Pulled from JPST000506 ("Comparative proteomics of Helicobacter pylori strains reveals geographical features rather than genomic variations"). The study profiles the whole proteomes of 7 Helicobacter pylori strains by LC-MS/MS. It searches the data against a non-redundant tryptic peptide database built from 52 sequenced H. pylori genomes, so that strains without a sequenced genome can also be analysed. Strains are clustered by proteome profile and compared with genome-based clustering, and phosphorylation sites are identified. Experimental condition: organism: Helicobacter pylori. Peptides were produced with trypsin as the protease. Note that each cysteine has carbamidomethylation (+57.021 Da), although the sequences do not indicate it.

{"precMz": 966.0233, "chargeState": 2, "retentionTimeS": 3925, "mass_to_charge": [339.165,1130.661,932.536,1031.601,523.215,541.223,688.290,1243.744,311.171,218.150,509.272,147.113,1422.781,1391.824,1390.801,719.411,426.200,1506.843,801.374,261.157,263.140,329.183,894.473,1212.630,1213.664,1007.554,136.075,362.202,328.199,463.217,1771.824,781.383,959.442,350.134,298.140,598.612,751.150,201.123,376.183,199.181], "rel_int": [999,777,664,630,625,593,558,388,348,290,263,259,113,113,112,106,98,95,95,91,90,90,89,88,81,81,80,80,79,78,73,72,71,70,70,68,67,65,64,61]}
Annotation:
- immonium Y, 136.08
- y1, 147.11
- y2-NH3, 201.12
- y2, 218.15
- a3, 311.17
- y3-H2O, 328.20
- y3-NH3, 329.18
- b3, 339.17
- SDF internal, 350.13
- DFI internal, 376.18
- b4, 426.20
- LSDF internal, 463.22
- y4, 509.27
- b5-H2O, 523.22
- b5, 541.22
- b6, 688.29
- y6, 719.41
- b7, 801.37
- y8, 932.54
- y9, 1031.60
- y10, 1130.66
- b11, 1212.63
- y11, 1243.74
- y12, 1390.80
- b13, 1422.78
Call: [-17.0265]-QNLSDFIVVGRPIYQAK 99%
Modifications: cyclisation to pyroglutamate on the N-terminus | Precursor mass error: +0.4 ppm | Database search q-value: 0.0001 | Protein match: Orotidine 5'-phosphate decarboxylase (pyrF, P56155) | Location: 198-214 | Species: Helicobacter pylori